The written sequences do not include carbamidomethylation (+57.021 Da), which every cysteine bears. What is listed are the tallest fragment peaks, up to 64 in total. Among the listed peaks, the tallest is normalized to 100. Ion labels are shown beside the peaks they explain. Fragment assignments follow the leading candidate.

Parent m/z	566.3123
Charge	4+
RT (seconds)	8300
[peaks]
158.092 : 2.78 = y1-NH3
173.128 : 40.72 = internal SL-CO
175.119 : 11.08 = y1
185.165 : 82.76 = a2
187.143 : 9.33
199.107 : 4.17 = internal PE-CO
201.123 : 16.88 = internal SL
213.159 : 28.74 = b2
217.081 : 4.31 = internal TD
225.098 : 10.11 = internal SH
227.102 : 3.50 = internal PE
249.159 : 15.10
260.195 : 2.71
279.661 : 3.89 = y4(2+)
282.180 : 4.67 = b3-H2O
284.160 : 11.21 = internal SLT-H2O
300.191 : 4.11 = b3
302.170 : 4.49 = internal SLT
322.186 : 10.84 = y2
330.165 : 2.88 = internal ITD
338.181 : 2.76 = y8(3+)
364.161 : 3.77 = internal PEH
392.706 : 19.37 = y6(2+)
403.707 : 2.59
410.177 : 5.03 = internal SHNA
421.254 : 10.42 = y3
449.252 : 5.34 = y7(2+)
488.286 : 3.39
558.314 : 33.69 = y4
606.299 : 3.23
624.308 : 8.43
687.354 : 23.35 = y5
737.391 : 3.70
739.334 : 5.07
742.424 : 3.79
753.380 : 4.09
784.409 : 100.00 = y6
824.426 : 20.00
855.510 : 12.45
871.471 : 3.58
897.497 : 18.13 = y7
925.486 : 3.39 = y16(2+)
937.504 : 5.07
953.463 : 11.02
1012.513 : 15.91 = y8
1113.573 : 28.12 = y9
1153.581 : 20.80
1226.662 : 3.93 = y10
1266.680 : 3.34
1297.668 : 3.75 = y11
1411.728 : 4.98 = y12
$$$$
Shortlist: {"LVSLTLSHNAITDLPEHVFR": "99%"}
Modified residues: none; Precursor error: +1.4 ppm; Intensity explained: 79%; Backbone bonds with an ion: 15 of 19; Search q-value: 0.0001; Observed mass: 2261.220 Da

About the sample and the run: The digestion used trypsin. These spectra were measured on Q Exactive Plus.